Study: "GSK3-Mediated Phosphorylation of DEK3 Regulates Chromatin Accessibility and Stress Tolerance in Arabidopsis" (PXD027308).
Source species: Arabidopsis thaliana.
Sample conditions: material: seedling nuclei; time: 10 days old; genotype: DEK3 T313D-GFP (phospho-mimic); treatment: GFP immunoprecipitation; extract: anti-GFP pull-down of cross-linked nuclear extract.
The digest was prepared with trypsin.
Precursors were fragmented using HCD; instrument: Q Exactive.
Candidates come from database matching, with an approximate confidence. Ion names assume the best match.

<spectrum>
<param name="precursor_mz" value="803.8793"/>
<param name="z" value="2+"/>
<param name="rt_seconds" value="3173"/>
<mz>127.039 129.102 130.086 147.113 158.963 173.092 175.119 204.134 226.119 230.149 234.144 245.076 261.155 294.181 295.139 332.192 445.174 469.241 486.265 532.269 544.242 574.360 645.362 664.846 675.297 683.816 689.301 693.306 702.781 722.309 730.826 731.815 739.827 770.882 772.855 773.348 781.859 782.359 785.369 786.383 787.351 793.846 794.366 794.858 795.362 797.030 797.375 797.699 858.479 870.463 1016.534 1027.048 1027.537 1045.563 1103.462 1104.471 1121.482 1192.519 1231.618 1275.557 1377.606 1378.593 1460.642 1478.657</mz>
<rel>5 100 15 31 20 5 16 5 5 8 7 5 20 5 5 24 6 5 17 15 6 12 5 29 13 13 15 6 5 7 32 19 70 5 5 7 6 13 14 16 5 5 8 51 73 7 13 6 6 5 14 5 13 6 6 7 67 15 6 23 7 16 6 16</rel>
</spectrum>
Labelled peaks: 147.113 [y1]; 261.155 [y2]; 332.192 [y3]; 1121.482 [y10]; 1192.519 [y11]; 1377.606 [y13]; 689.301 [y13^2]; 1478.657 [y14]; 739.827 [y14^2]; 230.149 [b2]; 486.265 [b5]; 1275.557 [b12]; 1460.642 [b14]; 730.826 [b14^2]; 129.102 [y1-H2O]; 130.086 [y1-NH3]; 1103.462 [y10-H2O]; 1104.471 [y10-NH3]; 469.241 [b5-NH3]; 722.309 [b14-NH3^2]; 794.858 [precursor-H2O^2]; 795.362 [precursor-NH3^2]; 226.119 [int. APG]
Candidates:
* KTGQAPGFSYTDANK and a sodium ion in place of a proton (+21.982 Da), position not fixed by the fragments (prob. 0.90)